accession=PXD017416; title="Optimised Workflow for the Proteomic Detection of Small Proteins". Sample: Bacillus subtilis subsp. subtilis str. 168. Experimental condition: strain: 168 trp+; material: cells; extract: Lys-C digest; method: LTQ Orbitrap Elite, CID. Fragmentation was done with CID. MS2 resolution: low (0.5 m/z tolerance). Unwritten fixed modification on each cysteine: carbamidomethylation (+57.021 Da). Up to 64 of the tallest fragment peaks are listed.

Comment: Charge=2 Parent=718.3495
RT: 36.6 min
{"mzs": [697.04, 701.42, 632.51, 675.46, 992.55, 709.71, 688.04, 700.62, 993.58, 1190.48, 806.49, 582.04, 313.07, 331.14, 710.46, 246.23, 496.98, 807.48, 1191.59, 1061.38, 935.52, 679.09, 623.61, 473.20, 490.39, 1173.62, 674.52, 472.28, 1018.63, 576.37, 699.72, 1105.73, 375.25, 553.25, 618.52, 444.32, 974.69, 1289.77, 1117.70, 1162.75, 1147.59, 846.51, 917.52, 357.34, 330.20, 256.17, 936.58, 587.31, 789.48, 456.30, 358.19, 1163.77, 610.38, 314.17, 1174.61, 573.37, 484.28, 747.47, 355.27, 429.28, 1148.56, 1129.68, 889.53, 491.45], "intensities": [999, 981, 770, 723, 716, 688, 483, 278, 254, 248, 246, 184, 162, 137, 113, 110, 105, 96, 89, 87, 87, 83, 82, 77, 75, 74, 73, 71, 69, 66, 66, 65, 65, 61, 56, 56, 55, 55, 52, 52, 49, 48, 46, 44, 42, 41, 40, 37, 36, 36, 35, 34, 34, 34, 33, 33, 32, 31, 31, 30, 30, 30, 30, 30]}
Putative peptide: [Carbamyl]-ETGIGESTKDEVK
ID confidence: good, 90%
Alternatives: none close
Modifications: carbamylation on the N-terminus | Molecular formula: C58H98N16O26 | Calculated monoisotopic mass: 1434.6838 Da | Mass error: +0.4 ppm | Matched intensity: 61% | Bonds covered: 11 of 12 | Protein: PTS system trehalose-specific EIIBC component (treP, P39794) | Position in protein: 81-93 | Observed mass: 1434.684 Da | Residues the ladder does not order: S7-T8
Ions assigned:
701.42,y6-H2O
632.51,y12++
992.55,y9
709.71,precursor-H2O++
993.58,y9 M+1
1190.48,b11
806.49,y7
582.04,y11++
313.07,b3-H2O
331.14,b3
246.23,y2
496.98,y9++
807.48,y7 M+1
1191.59,b11 M+1
1061.38,b10
935.52,y8
623.61,y12-H2O++
490.39,y4
1173.62,b11-NH3
472.28,y4-H2O
1105.73,y10
375.25,y3
618.52,y5
444.32,b4
1289.77,b12
917.52,y8-H2O
357.34,y3-H2O
256.17,b2-H2O
936.58,y8 M+1
789.48,y7-NH3
1174.61,b11-NH3 M+1
484.28,b5-NH3
491.45,y4 M+1